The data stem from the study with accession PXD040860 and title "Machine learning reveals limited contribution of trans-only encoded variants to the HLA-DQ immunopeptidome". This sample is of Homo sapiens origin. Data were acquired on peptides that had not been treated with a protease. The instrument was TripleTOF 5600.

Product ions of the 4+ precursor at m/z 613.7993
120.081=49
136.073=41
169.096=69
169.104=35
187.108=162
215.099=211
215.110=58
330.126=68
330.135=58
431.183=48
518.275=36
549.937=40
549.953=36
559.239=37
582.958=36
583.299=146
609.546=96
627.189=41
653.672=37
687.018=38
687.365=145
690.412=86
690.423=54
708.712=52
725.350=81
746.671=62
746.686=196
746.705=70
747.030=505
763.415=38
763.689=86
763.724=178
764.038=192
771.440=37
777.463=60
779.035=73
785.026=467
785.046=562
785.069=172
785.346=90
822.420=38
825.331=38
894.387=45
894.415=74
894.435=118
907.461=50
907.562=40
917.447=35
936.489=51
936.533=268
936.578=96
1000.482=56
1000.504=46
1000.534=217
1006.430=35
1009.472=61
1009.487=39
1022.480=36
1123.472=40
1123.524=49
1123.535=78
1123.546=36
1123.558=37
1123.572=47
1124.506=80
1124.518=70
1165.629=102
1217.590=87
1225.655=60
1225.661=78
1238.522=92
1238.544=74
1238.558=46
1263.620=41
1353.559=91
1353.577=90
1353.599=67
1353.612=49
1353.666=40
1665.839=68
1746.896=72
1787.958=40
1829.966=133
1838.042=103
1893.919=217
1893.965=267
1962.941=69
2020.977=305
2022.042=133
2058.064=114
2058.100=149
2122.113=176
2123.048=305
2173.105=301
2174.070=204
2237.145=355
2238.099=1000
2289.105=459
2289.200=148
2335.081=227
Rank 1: VDDTQFVRFDNDAASPRM(ox)VPR
Estimated probability: 99%
Close rivals: none
Modifications: oxidation on M18
Formula: C104H162N32O35S
Precursor mass error: +3.3 ppm
From protein: HLA class I histocompatibility antigen, alpha chain E (HLA-E, P13747)
Protein positions: 49-69
Taxon: Homo sapiens
Measured neutral mass: 2451.168 Da
Interpreted peaks: 518.275 = y4, 771.440 = y6, 1000.534 = y9, 549.937 = y14 3+, 1746.896 = y15, 582.958 = y15 3+, 1893.919 = y16, 2022.042 = y17, 2123.048 = y18, 2238.099 = y19, 746.705 = y19 3+, 785.046 = y20 3+, 215.099 = b2, 330.126 = b3, 431.183 = b4, 559.239 = b5, 936.533 = y9-CH4SO, 1829.966 = y16-CH4SO, 2174.070 = y19-CH4SO, 2289.105 = y20-CH4SO, 2335.081 = y20-H2O, 187.108 = a2, 609.546 = precursor-NH3 4+, 120.081 = F immonium